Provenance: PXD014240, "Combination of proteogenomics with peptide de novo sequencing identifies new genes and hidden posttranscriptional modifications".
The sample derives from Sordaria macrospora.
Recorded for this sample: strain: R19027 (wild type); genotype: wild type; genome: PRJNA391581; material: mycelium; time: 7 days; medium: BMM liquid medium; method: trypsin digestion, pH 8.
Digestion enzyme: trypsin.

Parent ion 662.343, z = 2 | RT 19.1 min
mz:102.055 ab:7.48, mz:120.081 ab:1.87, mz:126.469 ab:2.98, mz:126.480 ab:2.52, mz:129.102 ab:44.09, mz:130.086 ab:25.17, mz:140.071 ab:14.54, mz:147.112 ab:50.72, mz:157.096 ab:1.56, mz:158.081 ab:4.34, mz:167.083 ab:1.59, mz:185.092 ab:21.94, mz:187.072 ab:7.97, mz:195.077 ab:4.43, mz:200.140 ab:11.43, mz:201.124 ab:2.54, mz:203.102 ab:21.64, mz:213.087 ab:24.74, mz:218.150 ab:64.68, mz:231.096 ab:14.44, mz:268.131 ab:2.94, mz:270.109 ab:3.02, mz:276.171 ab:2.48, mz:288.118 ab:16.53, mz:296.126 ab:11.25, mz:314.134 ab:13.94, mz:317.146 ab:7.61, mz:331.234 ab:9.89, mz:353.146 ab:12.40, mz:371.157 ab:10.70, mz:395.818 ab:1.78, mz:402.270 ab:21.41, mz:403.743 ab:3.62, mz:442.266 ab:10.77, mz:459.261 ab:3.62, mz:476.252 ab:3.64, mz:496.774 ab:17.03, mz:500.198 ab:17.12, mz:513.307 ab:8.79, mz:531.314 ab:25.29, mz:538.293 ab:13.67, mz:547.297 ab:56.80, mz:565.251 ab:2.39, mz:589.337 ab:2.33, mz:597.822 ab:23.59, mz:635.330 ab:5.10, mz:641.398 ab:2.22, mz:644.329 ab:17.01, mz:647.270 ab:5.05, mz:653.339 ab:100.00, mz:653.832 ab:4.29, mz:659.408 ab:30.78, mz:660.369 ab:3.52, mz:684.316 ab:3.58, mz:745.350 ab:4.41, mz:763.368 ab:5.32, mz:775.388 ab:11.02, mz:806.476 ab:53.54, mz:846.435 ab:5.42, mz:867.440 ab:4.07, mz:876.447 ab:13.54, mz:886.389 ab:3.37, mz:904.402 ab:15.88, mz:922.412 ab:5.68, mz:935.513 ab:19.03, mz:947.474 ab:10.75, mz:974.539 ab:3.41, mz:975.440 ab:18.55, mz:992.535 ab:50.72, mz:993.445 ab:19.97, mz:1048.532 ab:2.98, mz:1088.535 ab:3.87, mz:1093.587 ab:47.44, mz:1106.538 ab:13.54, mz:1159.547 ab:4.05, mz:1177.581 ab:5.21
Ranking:
#1 ETTGEFKEAIAK, probability 0.99
Modifications: none
Formula: C58H94N14O21
Calculated monoisotopic mass: 1322.6718 Da
Share of listed intensity explained: 83%
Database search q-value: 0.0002
Species: Sordaria macrospora
Precursor neutral mass: 1322.671 Da
Residues the ladder does not order: none
Fragment ions: 147.112 y1+, 218.150 y2+, 331.234 y3+, 402.270 y4+, 531.314 y5+, 659.408 y6+, 806.476 y7+, 403.743 y7++, 935.513 y8+, 992.535 y9+, 496.774 y9++, 1093.587 y10+, 547.297 y10++, 597.822 y11++, 231.096 b2+, 922.412 b8+, 993.445 b9+, 1106.538 b10+, 1177.581 b11+, 129.102 y1-H2O+, 130.086 y1-NH3+, 200.140 y2-H2O+, 201.124 y2-NH3+, 513.307 y5-H2O+, 641.398 y6-H2O+, 459.261 y8-H2O++, 974.539 y9-H2O+, 538.293 y10-H2O++, 213.087 b2-H2O+, 314.134 b3-H2O+, 371.157 b4-H2O+, 500.198 b5-H2O+, 647.270 b6-H2O+, 904.402 b8-H2O+, 975.440 b9-H2O+, 1088.535 b10-H2O+, 102.055 a1+, 203.102 a2+, 653.339 precursor-H2O++, 653.832 precursor-NH3++, 187.072 internal-GE, 270.109 internal-TGE-H2O, 276.171 internal-FK, 288.118 internal-TGE, 442.266 internal-KEAI, 476.252 internal-FKEA, 120.081 imm(F)